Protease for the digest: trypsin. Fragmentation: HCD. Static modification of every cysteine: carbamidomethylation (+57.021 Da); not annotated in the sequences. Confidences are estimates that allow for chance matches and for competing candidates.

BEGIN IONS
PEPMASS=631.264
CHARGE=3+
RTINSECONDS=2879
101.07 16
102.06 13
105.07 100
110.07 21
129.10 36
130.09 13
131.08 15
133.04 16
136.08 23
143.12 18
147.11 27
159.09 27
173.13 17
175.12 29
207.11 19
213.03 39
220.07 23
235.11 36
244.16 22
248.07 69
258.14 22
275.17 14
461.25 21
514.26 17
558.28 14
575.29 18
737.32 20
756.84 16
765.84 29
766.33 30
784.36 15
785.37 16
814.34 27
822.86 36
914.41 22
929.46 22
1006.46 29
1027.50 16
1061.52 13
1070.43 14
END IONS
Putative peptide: SCNGGTDGHTCGLNWQK (confident)
Molecular formula: C75H114N26O28S2
Calculated mass: 1890.7737 Da
Observed mass: 1890.770 Da
Residues the ladder does not order: S1-C2, G5-H9, T10-L13
Assignments: 147.11 = y1, 275.17 = y2, 461.25 = y3, 575.29 = y4, 1006.46 = y8, 737.32 = y13^2, 765.84 = y14^2, 822.86 = y15^2, 248.07 = b2, 129.10 = y1-H2O, 130.09 = y1-NH3, 258.14 = y2-NH3, 756.84 = y14-H2O^2, 814.34 = y15-NH3^2, 220.07 = a2, 101.07 = imm(Q), 110.07 = imm(H), 133.04 = imm(C(cam)), 159.09 = imm(W), 766.33 = y14^2 M+1